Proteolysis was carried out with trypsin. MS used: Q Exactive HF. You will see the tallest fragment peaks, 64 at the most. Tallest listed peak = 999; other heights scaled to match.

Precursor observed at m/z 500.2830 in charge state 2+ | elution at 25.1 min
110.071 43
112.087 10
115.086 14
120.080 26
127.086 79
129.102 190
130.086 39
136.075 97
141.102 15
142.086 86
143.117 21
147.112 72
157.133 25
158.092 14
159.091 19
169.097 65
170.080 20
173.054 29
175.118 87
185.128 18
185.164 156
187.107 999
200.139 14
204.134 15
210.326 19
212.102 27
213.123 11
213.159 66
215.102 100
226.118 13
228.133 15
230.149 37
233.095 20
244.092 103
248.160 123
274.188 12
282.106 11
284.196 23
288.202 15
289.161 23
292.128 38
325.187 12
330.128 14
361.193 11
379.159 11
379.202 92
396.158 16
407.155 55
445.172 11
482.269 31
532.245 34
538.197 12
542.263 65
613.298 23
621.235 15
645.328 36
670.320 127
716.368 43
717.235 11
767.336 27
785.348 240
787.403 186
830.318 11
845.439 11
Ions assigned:
175.118,y1 +R
289.161,y2 +N
532.245,y4 +NE
645.328,y5 +L
716.368,y6 +A
787.403,y7 +A
213.159,b2 +VI
284.196,b3 +A
158.092,y1-NH3
185.164,a2
112.087,immonium R-NH3
Matches:
1. VIAALNENR [high]
Precursor mass error: +0.6 ppm
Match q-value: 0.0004
Neutral mass: 998.551 Da
Residues whose order the peaks leave open: V1-I2, N6-E7
Likely co-fragmented peptide: DVDGAYMTK [z=2] - y1 147.112, b2 215.102, y2 248.160, b3 330.128, y3 379.202, y4 542.263, y5 613.298, y6 670.320, y7 785.348